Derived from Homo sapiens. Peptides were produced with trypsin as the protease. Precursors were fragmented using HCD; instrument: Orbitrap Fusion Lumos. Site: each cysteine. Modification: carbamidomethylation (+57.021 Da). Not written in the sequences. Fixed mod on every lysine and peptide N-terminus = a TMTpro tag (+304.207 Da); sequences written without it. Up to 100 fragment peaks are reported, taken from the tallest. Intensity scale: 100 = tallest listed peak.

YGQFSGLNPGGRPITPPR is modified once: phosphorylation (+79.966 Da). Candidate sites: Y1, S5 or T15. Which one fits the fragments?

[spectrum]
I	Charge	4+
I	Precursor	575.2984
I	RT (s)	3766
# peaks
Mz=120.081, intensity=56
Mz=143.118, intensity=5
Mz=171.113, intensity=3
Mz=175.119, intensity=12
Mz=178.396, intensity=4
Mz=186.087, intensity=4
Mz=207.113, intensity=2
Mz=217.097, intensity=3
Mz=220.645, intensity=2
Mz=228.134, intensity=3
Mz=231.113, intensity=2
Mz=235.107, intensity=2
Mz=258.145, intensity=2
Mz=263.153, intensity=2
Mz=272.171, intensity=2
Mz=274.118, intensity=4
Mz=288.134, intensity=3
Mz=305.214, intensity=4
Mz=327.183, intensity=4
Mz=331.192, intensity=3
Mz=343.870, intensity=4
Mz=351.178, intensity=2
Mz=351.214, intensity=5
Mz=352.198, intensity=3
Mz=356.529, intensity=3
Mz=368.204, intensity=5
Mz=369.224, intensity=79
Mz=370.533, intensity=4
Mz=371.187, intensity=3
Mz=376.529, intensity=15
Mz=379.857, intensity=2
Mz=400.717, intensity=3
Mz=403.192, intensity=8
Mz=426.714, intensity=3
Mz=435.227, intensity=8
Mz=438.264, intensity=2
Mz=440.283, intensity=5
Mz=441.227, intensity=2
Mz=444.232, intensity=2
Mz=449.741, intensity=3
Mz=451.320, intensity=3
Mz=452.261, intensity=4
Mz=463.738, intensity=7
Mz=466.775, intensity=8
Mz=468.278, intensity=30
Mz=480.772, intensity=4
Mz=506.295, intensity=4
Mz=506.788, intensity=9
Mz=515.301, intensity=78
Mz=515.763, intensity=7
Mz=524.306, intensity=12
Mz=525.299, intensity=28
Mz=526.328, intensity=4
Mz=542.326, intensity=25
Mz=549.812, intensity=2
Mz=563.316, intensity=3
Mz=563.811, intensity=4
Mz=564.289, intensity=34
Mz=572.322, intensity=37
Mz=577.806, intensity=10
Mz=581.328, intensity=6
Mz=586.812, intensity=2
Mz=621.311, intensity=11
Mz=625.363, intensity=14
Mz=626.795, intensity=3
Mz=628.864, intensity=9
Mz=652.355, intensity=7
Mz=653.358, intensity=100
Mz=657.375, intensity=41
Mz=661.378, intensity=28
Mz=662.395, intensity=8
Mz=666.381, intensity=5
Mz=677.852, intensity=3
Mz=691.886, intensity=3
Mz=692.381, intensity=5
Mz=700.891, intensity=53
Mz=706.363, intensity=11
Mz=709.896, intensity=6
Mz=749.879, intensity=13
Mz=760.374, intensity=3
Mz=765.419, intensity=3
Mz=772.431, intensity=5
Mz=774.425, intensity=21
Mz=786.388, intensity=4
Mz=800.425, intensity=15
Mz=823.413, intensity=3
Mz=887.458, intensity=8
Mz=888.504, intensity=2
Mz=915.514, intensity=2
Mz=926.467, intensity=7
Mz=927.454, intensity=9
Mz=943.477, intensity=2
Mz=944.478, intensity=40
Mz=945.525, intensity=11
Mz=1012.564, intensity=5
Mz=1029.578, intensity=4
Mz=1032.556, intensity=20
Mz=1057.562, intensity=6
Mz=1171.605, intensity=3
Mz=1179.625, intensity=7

With the modification on T15 there is a fit to y10+++ at 376.529, y10++ at 564.289 and b6 at 944.478; with it on S5 there is not. When tested against y10++ at 564.289, b3 at 653.358 and b6 at 944.478, the placement at T15 holds and the placement at Y1 does not. The site is T15, and the peptide is written YGQFSGLNPGGRPIT(ph)PPR.

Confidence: 99%
Assigned peaks:
m/z 653.36: b3
m/z 369.22: y3
m/z 515.30: y10-H3PO4++
m/z 120.08: immonium F
m/z 700.89: y14-H3PO4++
m/z 657.38: y13-H3PO4++
m/z 944.48: b6
m/z 572.32: y11-H3PO4++
m/z 564.29: y10++
m/z 468.28: b1
m/z 525.30: b2
m/z 774.43: y15-H3PO4++
m/z 376.53: y10+++
m/z 800.43: b4
m/z 625.36: a3
m/z 749.88: y14++
m/z 175.12: y1
m/z 621.31: y11++
m/z 706.36: y13++
m/z 628.86: y12-H3PO4++
m/z 927.45: b6-NH3
m/z 466.78: y9-H3PO4++
m/z 662.40: y6-H3PO4
m/z 887.46: b5
m/z 515.76: y9++
m/z 926.47: b6-H2O
m/z 1057.56: b7
m/z 143.12: int GL-CO
m/z 772.43: a4
m/z 351.21: y3-H2O
m/z 368.20: int PGGR
m/z 440.28: a1
m/z 452.26: y4-H3PO4
m/z 186.09: int GQ
m/z 305.21: tag ion
m/z 217.10: int FS-H2O
m/z 228.13: int LN
m/z 823.41: y15++
m/z 449.74: y7-H2O++
m/z 1171.61: b8
m/z 677.85: y12++
m/z 760.37: y6
m/z 171.11: int GL
m/z 352.20: y3-NH3
m/z 258.15: int SGL
m/z 207.11: int FS-CO
m/z 235.11: int FS
m/z 272.17: y2
m/z 438.26: y8-H3PO4++